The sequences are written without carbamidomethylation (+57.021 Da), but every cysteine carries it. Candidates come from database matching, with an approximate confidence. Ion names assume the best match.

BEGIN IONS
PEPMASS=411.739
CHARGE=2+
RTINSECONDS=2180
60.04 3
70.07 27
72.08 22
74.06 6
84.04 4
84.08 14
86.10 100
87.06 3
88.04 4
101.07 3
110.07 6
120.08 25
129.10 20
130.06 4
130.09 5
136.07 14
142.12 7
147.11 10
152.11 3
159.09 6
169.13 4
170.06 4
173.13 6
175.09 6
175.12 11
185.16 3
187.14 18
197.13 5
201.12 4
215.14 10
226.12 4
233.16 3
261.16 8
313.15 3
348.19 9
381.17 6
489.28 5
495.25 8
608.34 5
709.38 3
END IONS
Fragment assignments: [(60.04, "Imm-S"), (74.06, "Imm-T"), (84.08, "Imm-K-NH3"), (86.10, "Imm-L/I"), (87.06, "Imm-N"), (120.08, "Imm-F"), (129.10, "y1-H2O"), (130.09, "y1-NH3"), (147.11, "y1"), (187.14, "a2"), (197.13, "b2-H2O"), (215.14, "b2"), (261.16, "y2"), (348.19, "y3"), (495.25, "y4"), (608.34, "y5"), (709.38, "y6")]
Candidates, best first:
#1 LTLFSNK: near certain
PTMs: none | Cleavages seen: 6 of 6 | Protein match: Ribosomal protein S12 (rps12, F1DGN9) | Position in protein: 55-61 | Species: Phaeodactylum tricornutum | Order not fixed by the main ion series: none

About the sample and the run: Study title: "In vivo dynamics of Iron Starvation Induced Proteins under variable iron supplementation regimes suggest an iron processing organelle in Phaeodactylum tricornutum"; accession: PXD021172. This one is from Phaeodactylum tricornutum. Sample conditions: material: cells. The protease used was trypsin. MS instrument: Q Exactive Plus.